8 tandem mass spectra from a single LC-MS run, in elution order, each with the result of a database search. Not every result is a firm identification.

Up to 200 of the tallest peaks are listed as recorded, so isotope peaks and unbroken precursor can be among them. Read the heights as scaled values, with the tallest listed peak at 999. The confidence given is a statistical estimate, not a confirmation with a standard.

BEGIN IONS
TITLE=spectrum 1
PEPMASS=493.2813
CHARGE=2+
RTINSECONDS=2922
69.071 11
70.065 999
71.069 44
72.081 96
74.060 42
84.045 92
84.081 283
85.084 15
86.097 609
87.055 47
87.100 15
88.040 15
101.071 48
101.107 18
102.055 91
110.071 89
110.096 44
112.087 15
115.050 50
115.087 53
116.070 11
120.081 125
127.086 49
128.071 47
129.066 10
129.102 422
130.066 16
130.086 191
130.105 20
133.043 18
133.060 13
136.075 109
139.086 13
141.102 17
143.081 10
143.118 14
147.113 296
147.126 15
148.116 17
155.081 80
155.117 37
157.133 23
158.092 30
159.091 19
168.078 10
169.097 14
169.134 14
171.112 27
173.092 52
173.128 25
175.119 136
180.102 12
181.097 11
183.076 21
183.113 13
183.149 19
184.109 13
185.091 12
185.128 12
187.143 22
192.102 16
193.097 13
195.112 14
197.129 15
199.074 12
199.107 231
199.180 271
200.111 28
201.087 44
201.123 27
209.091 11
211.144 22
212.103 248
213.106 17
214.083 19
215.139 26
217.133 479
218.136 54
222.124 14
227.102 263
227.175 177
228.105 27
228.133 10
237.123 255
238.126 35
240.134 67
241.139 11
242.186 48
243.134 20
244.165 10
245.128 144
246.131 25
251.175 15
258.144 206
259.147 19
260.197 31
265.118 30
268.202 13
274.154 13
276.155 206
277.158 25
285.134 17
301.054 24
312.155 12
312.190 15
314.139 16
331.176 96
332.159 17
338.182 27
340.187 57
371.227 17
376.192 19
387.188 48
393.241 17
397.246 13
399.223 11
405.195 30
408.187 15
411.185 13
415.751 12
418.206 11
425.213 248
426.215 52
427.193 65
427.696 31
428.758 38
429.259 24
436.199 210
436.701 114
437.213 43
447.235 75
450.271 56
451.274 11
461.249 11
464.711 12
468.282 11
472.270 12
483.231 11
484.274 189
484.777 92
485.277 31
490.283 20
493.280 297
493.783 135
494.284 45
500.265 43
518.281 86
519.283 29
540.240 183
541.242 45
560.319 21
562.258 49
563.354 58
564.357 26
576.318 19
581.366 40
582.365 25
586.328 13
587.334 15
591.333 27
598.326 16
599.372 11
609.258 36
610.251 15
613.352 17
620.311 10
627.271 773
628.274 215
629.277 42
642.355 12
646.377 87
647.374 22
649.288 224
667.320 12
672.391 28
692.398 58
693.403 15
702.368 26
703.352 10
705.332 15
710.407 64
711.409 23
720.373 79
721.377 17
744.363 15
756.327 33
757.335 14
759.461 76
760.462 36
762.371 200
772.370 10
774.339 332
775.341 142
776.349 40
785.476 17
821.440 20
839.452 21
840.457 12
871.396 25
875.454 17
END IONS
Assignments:
| m/z | ion |
|---|---|
| 84.045 | imm E-H2O |
| 84.081 | imm K-NH3 |
| 85.084 | imm K-NH3 isotope |
| 86.097 | imm L/I |
| 87.100 | imm L/I isotope |
| 101.107 | imm K |
| 102.055 | imm E |
| 128.071 | a1 |
| 129.102 | y1-H2O |
| 130.086 | y1-NH3 |
| 130.105 | y1-H2O isotope |
| 147.113 | y1 |
| 148.116 | y1 isotope |
| 199.107 | a2 |
| 200.111 | a2 isotope |
| 209.091 | b2-H2O |
| 227.102 | b2 |
| 228.105 | b2 isotope |
| 258.144 | y2-H2O |
| 259.147 | y2-H2O isotope |
| 276.155 | y2 |
| 277.158 | y2 isotope |
| 312.190 | a3 |
| 340.187 | b3 |
| 371.227 | y6-H2O++ |
| 387.188 | y3-H2O |
| 405.195 | y3 |
| 415.751 | y7++ |
| 450.271 | b4-H2O |
| 451.274 | b4-H2O isotope |
| 468.282 | b4 |
| 484.274 | precursor-H2O++ |
| 484.777 | precursor-H2O++ isotope |
| 485.277 | precursor-H2O++ 2nd isotope |
| 493.280 | precursor++ |
| 493.783 | precursor++ isotope |
| 494.284 | precursor++ 2nd isotope |
| 518.281 | y4 |
| 519.283 | y4 isotope |
| 563.354 | b5-H2O |
| 564.357 | b5-H2O isotope |
| 581.366 | b5 |
| 582.365 | b5 isotope |
| 646.377 | y5 |
| 647.374 | y5 isotope |
| 692.398 | b6-H2O |
| 693.403 | b6-H2O isotope |
| 710.407 | b6 |
| 711.409 | b6 isotope |
| 759.461 | y6 |
| 760.462 | y6 isotope |
| 821.440 | b7-H2O |
| 839.452 | b7 |
| 840.457 | b7 isotope |
Ranking:
1. (+26.02)-EALKLEEK | toss-up, 60%
2. other | toss-up, 40%

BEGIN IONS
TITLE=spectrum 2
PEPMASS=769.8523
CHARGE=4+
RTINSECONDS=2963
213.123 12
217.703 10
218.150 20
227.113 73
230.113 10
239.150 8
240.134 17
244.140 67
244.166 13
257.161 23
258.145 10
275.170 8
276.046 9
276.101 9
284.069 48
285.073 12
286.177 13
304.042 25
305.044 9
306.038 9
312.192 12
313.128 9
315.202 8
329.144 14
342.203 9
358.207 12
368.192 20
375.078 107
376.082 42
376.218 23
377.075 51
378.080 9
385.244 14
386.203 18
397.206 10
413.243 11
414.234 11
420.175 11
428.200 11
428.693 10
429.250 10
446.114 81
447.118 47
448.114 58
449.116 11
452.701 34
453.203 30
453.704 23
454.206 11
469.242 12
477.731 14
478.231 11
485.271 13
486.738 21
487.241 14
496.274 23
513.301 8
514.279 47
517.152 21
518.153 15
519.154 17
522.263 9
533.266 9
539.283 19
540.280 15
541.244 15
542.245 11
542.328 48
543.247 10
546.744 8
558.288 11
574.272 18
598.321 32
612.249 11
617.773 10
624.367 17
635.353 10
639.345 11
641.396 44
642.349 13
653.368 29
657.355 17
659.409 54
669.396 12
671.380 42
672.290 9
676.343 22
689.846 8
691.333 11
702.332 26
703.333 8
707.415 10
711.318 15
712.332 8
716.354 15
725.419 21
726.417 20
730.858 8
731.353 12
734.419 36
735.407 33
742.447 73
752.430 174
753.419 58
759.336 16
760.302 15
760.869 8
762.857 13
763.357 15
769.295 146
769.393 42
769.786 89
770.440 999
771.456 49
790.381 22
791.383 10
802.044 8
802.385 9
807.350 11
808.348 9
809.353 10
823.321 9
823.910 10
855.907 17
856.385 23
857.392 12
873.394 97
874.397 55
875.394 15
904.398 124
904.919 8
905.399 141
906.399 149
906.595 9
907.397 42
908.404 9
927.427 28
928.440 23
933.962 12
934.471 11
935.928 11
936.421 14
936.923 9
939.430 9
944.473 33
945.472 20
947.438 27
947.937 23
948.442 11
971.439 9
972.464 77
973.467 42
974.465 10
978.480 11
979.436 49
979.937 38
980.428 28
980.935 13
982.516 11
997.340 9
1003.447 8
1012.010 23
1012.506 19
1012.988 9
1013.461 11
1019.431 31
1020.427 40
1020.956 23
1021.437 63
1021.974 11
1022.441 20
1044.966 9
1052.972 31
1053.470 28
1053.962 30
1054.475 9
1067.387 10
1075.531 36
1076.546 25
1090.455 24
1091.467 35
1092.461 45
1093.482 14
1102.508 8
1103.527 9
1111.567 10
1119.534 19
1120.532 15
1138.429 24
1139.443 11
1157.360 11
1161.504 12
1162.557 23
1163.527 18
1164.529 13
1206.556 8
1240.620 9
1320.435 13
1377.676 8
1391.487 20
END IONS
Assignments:
| m/z | ion |
|---|---|
| 227.113 | b2-NH3 |
| 244.140 | b2 |
| 257.161 | y2-H2O |
| 258.145 | y2-NH3 |
| 275.170 | y2 |
| 358.207 | y3-H2O |
| 376.218 | y3 |
| 428.200 | b3-H2O |
| 428.693 | b7-NH3++ |
| 477.731 | b8-H2O++ |
| 478.231 | b8-H2O++ isotope |
| 486.738 | b8++ |
| 487.241 | int RW(+15.99)Q |
| 522.263 | y4-NH3 |
| 539.283 | y4 |
| 574.272 | b4 |
| 676.343 | y5 |
| 702.332 | b5 |
| 703.333 | b5 isotope |
| 730.858 | y12-CH4SO++ |
| 731.353 | y12-CH4SO++ isotope |
| 762.857 | y12++ |
| 763.357 | y12++ isotope |
| 790.381 | y6 |
| 791.383 | y6 isotope |
| 823.910 | y14-CH4SO++ |
| 855.907 | y14++ |
| 873.394 | b7 |
| 874.397 | b7 isotope |
| 875.394 | b7 2nd isotope |
| 935.928 | y15++ |
| 936.421 | y15++ isotope |
| 936.923 | y15++ 2nd isotope |
| 944.473 | a8 |
| 945.472 | a8 isotope |
| 947.438 | y16-CH4SO++ |
| 947.937 | y16-CH4SO++ isotope |
| 948.442 | y16-CH4SO++ 2nd isotope |
| 972.464 | b8 |
| 973.467 | b8 isotope |
| 974.465 | b8 2nd isotope |
| 979.436 | y16++ |
| 979.937 | y16++ isotope |
| 1052.972 | y17++ |
| 1053.470 | y17++ isotope |
| 1102.508 | y18++ |
| 1111.567 | y9 |
| 1119.534 | b9 |
| 1120.532 | b9 isotope |
| 1206.556 | b10 |
| 1240.620 | y10 |
| 1377.676 | y11 |
Ranking:
1. SRW(+15.99)QQGNVFSC(+57.02)SVM(+15.99)HEALHNHYTQK | likely, 65%
2. other | long shot, 35%

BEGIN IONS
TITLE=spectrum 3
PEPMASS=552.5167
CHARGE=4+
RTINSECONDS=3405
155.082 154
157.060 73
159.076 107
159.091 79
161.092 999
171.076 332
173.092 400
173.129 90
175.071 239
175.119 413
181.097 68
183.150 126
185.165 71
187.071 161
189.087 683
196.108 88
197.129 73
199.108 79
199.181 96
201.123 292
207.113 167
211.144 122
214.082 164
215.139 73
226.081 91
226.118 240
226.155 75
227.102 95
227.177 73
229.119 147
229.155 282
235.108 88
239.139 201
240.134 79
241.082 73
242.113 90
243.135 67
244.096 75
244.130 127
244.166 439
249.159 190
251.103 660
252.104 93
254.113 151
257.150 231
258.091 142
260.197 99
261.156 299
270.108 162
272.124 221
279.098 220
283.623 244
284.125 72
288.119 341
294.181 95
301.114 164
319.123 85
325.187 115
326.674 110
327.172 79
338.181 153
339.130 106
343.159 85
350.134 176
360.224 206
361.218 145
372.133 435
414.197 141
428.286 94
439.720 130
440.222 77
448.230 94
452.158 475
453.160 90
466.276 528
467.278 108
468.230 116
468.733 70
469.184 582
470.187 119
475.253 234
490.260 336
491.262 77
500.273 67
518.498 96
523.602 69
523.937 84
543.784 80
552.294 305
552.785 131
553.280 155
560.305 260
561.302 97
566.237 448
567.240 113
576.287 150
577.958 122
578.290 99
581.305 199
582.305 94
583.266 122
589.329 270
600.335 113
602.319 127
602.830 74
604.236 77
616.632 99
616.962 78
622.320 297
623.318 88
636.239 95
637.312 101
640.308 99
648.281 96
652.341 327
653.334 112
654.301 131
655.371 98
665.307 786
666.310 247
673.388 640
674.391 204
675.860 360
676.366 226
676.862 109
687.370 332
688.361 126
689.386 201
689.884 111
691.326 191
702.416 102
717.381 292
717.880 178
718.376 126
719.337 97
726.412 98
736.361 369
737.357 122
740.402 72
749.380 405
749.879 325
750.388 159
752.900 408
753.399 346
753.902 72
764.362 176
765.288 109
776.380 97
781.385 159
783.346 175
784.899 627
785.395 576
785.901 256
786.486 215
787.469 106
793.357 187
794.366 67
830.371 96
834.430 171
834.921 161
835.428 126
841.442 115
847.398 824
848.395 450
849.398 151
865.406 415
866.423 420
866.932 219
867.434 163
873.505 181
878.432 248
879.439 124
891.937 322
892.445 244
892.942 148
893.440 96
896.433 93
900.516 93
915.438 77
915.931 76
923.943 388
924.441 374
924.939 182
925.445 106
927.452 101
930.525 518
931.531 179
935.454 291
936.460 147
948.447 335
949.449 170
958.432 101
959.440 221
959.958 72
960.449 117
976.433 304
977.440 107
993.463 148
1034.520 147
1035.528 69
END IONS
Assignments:
| m/z | ion |
|---|---|
| 161.092 | a2 |
| 171.076 | b2-H2O |
| 175.119 | y1 |
| 189.087 | b2 |
| 270.108 | int TAD-H2O |
| 272.124 | b3-H2O |
| 284.125 | int GPE |
| 288.119 | int TAD |
| 326.674 | y5++ |
| 327.172 | y5++ isotope |
| 338.181 | y2 |
| 343.159 | b4-H2O |
| 350.134 | int ADY |
| 439.720 | y7++ |
| 440.222 | y7++ isotope |
| 466.276 | y3 |
| 467.278 | y3 isotope |
| 468.230 | y8++ |
| 468.733 | y8++ isotope |
| 523.602 | y13+++ |
| 523.937 | y13+++ isotope |
| 577.958 | y14+++ |
| 578.290 | y14+++ isotope |
| 581.305 | y4 |
| 582.305 | y4 isotope |
| 652.341 | y5 |
| 665.307 | b12++ |
| 749.380 | y12++ |
| 749.879 | y12++ isotope |
| 764.362 | y6-NH3 |
| 776.380 | y13-NH3++ |
| 781.385 | y6 |
| 784.899 | y13++ |
| 785.395 | y13++ isotope |
| 785.901 | y13++ 2nd isotope |
| 866.423 | y14++ |
| 866.932 | y14++ isotope |
| 867.434 | y14++ 2nd isotope |
| 878.432 | y7 |
| 879.439 | y7 isotope |
| 915.438 | y15-NH3++ |
| 923.943 | y15++ |
| 924.441 | y15++ isotope |
| 924.939 | y15++ 2nd isotope |
| 925.445 | y15++ 3rd isotope |
| 935.454 | y8 |
| 936.460 | y8 isotope |
| 1034.520 | y9 |
| 1035.528 | y9 isotope |
Ranking:
1. TSTADYAMFK(+57.02)VGPEADKYR | toss-up, 60%
2. TSTADYAM(+57.02)FKVGPEADKYR | long shot, 10%
3. other | long shot, 30%
The doubt is over which residue is modified.

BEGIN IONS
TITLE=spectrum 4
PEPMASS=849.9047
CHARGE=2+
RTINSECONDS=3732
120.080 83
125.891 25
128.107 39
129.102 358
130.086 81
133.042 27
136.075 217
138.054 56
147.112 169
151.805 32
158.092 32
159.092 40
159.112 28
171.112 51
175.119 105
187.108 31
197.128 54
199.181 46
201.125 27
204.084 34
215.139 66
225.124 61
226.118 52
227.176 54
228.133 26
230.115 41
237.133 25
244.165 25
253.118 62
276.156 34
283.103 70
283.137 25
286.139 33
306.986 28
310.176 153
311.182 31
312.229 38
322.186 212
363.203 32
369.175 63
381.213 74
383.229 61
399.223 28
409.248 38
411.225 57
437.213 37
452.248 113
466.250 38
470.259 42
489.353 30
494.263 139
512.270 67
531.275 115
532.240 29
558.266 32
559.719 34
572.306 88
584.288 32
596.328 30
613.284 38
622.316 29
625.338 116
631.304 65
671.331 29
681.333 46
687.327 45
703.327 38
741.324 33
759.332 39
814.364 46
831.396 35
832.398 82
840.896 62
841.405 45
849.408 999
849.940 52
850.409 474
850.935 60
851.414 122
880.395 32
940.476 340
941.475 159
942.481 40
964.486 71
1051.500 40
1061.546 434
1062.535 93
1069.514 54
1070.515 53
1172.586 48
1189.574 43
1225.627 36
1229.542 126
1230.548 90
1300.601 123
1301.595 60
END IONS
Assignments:
| m/z | ion |
|---|---|
| 128.107 | a1 |
| 129.102 | y1-H2O |
| 130.086 | y1-NH3 |
| 133.042 | imm C(cam) |
| 136.075 | imm Y |
| 147.112 | y1 |
| 253.118 | b2-H2O |
| 310.176 | y2 |
| 311.182 | y2 isotope |
| 369.175 | int PGVD |
| 381.213 | b3-H2O |
| 399.223 | b3 |
| 409.248 | y3 |
| 452.248 | b4-H2O |
| 470.259 | b4 |
| 532.240 | int PGVDY |
| 572.306 | y4 |
| 631.304 | int PGVDYV |
| 687.327 | y5 |
| 741.324 | b6-H2O |
| 759.332 | b6 |
| 840.896 | precursor-H2O++ |
| 940.476 | y8 |
| 941.475 | y8 isotope |
| 942.481 | y8 2nd isotope |
| 1051.500 | y9-H2O |
| 1069.514 | y9 |
| 1070.515 | y9 isotope |
| 1229.542 | y10 |
| 1230.548 | y10 isotope |
| 1300.601 | y11 |
| 1301.595 | y11 isotope |
Ranking:
1. (+42.01)-LDKAC(+57.02)EPGVDYVYK | toss-up, 50%
2. LDK(+42.01)AC(+57.02)EPGVDYVYK | long shot, 35%
3. other | long shot, 15%
The doubt is over which residue is modified.

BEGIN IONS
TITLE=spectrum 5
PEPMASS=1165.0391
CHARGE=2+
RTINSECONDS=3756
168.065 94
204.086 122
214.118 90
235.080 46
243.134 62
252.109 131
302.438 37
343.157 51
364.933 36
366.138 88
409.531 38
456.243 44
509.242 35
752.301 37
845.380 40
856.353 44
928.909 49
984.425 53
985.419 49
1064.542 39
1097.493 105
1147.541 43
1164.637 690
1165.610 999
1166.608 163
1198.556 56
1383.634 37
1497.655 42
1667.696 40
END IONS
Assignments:
| m/z | ion |
|---|---|
| 214.118 | int VN |
| 235.080 | b2-NH3 |
| 243.134 | y2-H2O |
| 252.109 | b2 |
| 343.157 | int NVE |
| 456.243 | y4-H2O |
| 509.242 | b4 |
| 752.301 | b6-NH3 |
| 856.353 | b7 |
| 984.425 | b8 |
| 1097.493 | b9 |
| 1198.556 | b10 |
| 1383.634 | b12 |
| 1497.655 | b13 |
Ranking:
1. NHKEEMSQLTGQNSGDVNVEI | very likely, 90%
Calculated mass: 2328.0652 Da | Bond coverage: 8 of 20 | Protein's organism: Homo sapiens

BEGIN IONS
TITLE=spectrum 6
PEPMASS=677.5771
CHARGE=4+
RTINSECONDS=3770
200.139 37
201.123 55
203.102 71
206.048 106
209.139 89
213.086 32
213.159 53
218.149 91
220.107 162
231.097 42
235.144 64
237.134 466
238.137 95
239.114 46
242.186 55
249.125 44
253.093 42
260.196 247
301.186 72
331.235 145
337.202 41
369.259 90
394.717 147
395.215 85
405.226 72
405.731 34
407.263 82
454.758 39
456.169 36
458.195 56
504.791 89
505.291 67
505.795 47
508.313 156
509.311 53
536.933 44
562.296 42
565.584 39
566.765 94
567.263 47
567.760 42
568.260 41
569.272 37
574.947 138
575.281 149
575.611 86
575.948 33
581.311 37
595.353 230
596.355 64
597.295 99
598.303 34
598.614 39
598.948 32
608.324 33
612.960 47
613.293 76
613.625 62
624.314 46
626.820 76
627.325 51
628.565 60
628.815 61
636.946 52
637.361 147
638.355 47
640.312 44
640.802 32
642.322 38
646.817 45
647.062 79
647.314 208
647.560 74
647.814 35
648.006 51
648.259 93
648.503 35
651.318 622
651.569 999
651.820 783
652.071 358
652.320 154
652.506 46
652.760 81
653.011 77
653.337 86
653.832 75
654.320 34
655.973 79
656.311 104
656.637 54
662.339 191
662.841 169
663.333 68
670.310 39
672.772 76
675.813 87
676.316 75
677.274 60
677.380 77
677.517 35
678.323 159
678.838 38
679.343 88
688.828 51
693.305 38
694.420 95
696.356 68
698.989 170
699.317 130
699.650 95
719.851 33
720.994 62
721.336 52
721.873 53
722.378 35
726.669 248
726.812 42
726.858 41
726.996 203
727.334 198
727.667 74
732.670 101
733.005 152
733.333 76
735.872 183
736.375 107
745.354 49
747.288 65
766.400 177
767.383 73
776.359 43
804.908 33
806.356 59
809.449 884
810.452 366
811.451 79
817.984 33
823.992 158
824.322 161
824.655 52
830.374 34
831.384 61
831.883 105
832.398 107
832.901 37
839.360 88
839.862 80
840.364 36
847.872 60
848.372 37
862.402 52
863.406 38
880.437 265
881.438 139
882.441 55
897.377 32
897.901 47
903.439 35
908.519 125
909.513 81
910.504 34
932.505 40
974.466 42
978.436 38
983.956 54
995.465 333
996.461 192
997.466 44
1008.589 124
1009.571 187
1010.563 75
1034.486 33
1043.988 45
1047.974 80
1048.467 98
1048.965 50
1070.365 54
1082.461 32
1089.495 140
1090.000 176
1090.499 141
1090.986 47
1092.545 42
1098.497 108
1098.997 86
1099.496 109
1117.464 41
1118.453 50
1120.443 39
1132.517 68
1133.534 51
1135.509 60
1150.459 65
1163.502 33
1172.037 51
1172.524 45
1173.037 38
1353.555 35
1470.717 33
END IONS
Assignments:
| m/z | ion |
|---|---|
| 213.159 | b2 |
| 242.186 | y2-H2O |
| 260.196 | y2 |
| 369.259 | b3 |
| 405.226 | b7++ |
| 405.731 | b7++ isotope |
| 407.263 | y3 |
| 454.758 | b8++ |
| 508.313 | y4 |
| 566.765 | y9++ |
| 567.263 | y9++ isotope |
| 567.760 | y9++ 2nd isotope |
| 568.260 | y9++ 3rd isotope |
| 595.353 | b5 |
| 596.355 | b5 isotope |
| 628.815 | b10++ |
| 637.361 | y5 |
| 640.312 | y10++ |
| 675.813 | y11++ |
| 676.316 | y11++ isotope |
| 679.343 | b11++ |
| 694.420 | b6 |
| 766.400 | y6 |
| 806.356 | y13++ |
| 809.449 | b7 |
| 810.452 | b7 isotope |
| 811.451 | b7 2nd isotope |
| 880.437 | y7 |
| 881.438 | y7 isotope |
| 882.441 | y7 2nd isotope |
| 908.519 | b8 |
| 978.436 | y8-NH3 |
| 995.465 | y8 |
| 996.461 | y8 isotope |
| 997.466 | y8 2nd isotope |
| 1047.974 | y17-H2O++ |
| 1048.467 | y17-H2O++ isotope |
| 1048.965 | y17-H2O++ 2nd isotope |
| 1132.517 | y9 |
Ranking:
1. LVRPEVDVM(+57.02)C(+57.02)TAFHDNEETFLK | very likely, 90%
Calculated mass: 2706.2782 Da | Bond coverage: 18 of 21 | Protein's organism: Homo sapiens

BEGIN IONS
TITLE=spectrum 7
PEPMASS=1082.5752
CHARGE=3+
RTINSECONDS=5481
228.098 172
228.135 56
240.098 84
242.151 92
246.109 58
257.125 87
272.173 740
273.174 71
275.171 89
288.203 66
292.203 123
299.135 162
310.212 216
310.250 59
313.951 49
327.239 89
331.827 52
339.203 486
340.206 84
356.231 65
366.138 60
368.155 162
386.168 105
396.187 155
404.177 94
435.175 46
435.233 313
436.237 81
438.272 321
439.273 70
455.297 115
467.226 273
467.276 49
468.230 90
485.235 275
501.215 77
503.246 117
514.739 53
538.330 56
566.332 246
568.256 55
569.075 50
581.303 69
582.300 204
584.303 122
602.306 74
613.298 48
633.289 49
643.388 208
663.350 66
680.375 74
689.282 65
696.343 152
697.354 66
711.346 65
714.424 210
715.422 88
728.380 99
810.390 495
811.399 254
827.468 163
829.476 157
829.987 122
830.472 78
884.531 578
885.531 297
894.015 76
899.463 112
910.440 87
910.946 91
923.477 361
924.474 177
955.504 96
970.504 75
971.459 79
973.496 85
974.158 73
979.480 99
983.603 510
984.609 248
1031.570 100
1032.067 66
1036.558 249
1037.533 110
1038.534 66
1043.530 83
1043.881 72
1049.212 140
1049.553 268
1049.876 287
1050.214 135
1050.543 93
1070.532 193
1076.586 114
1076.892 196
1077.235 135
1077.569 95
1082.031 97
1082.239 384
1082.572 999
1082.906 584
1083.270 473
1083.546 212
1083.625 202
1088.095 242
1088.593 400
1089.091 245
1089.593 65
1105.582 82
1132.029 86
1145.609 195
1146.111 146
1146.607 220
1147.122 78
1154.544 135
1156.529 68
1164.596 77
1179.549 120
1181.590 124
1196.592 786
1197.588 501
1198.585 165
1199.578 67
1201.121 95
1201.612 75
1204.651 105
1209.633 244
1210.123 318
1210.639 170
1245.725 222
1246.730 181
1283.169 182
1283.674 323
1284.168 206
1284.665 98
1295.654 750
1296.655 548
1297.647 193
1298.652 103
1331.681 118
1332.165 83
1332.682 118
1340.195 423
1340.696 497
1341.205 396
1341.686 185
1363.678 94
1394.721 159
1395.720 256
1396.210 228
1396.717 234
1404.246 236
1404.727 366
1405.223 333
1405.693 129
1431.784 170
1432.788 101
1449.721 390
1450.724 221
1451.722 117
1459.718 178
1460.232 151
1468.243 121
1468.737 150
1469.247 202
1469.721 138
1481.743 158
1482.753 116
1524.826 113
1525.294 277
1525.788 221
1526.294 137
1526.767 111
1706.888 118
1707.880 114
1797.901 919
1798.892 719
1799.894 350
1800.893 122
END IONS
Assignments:
| m/z | ion |
|---|---|
| 242.151 | int GLA |
| 288.203 | y2 |
| 292.203 | b3-H2O |
| 310.212 | b3 |
| 339.203 | int PLQ |
| 340.206 | int PLQ isotope |
| 356.231 | int QGK(+42.05) |
| 438.272 | b4 |
| 439.273 | b4 isotope |
| 455.297 | y4-NH3 |
| 538.330 | a5 |
| 566.332 | b5 |
| 581.303 | int PLQQN |
| 643.388 | y6 |
| 663.350 | b6-NH3 |
| 680.375 | b6 |
| 714.424 | y7 |
| 715.422 | y7 isotope |
| 884.531 | y9 |
| 885.531 | y9 isotope |
| 894.015 | y16++ |
| 899.463 | b15-NH3++ |
| 955.504 | b8 |
| 983.603 | y10 |
| 984.609 | y10 isotope |
| 1031.570 | y18++ |
| 1032.067 | y18++ isotope |
| 1049.553 | y27+++ |
| 1070.532 | b9 |
| 1076.586 | precursor-H2O+++ |
| 1076.892 | precursor-NH3+++ |
| 1077.235 | precursor-NH3+++ isotope |
| 1077.569 | precursor-NH3+++ 2nd isotope |
| 1082.572 | precursor+++ |
| 1082.906 | precursor+++ isotope |
| 1088.593 | y19++ |
| 1089.091 | y19++ isotope |
| 1089.593 | y19++ 2nd isotope |
| 1181.590 | b19++ |
| 1201.121 | b20-H2O++ |
| 1245.725 | y12 |
| 1246.730 | y12 isotope |
| 1283.674 | y22++ |
| 1284.168 | y22++ isotope |
| 1284.665 | y22++ 2nd isotope |
| 1331.681 | y23-H2O++ |
| 1332.165 | y23-NH3++ |
| 1395.720 | y24-H2O++ |
| 1396.210 | y24-H2O++ isotope |
| 1396.717 | y24-H2O++ 2nd isotope |
| 1404.727 | y24++ |
| 1405.223 | y24++ isotope |
| 1431.784 | y13 |
| 1432.788 | y13 isotope |
| 1459.718 | b12 |
| 1525.294 | y26++ |
| 1525.788 | y26++ isotope |
| 1526.294 | y26++ 2nd isotope |
| 1797.901 | b15-NH3 |
| 1798.892 | b15-NH3 isotope |
| 1799.894 | b15-NH3 2nd isotope |
| 1800.893 | b15-NH3 3rd isotope |
Ranking:
1. VPLQQNFQDNQFQGK(+42.05)WYVVGLAGNAILR | very likely, 85%
2. other | long shot, 15%
Calculated mass: 3244.7146 Da | Bond coverage: 17 of 27 | Protein's organism: Homo sapiens

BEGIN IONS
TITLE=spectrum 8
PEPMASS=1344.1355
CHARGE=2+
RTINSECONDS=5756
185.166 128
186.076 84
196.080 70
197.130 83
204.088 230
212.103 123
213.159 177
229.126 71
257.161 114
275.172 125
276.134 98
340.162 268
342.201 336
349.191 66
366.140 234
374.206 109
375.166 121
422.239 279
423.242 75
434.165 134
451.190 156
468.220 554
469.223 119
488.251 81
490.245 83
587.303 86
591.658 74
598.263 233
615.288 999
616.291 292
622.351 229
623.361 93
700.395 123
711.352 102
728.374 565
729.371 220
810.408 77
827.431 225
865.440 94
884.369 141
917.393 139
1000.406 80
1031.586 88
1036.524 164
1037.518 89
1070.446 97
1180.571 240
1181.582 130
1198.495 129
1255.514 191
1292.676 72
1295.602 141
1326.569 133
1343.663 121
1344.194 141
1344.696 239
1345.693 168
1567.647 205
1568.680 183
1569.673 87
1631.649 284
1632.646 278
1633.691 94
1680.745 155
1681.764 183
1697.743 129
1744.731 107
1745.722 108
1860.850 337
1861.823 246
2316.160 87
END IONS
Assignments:
| m/z | ion |
|---|---|
| 185.166 | int LV-CO |
| 212.103 | b2 |
| 213.159 | int LV |
| 257.161 | y2-H2O |
| 275.172 | y2 |
| 276.134 | int QF |
| 340.162 | b3 |
| 422.239 | y3 |
| 423.242 | y3 isotope |
| 451.190 | b4-NH3 |
| 468.220 | b4 |
| 469.223 | b4 isotope |
| 598.263 | b5-NH3 |
| 615.288 | b5 |
| 616.291 | b5 isotope |
| 622.351 | y5 |
| 711.352 | b6-NH3 |
| 728.374 | b6 |
| 729.371 | b6 isotope |
| 810.408 | b7-NH3 |
| 827.431 | b7 |
| 1036.524 | y9 |
| 1180.571 | y11 |
| 1181.582 | y11 isotope |
| 1295.602 | y12 |
| 1680.745 | y15-NH3 |
| 1697.743 | y15 |
| 1860.850 | y16 |
| 1861.823 | b17-H2O |
Ranking:
1. (+26.02)-ANQQFLVYC(+57.02)EIDGSGNGWTVFQK | very likely, 90%
Calculated mass: 2686.2486 Da | Bond coverage: 13 of 22 | Protein's organism: Homo sapiens

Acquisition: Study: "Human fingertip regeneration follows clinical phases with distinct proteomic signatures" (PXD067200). The origin of the sample is Homo sapiens. Conditions of this sample: material: wound fluid; clinical group: fingertip amputation wound; treatment: silicone finger cap. Digestion of the proteins employed trypsin. The data come from Q Exactive HF.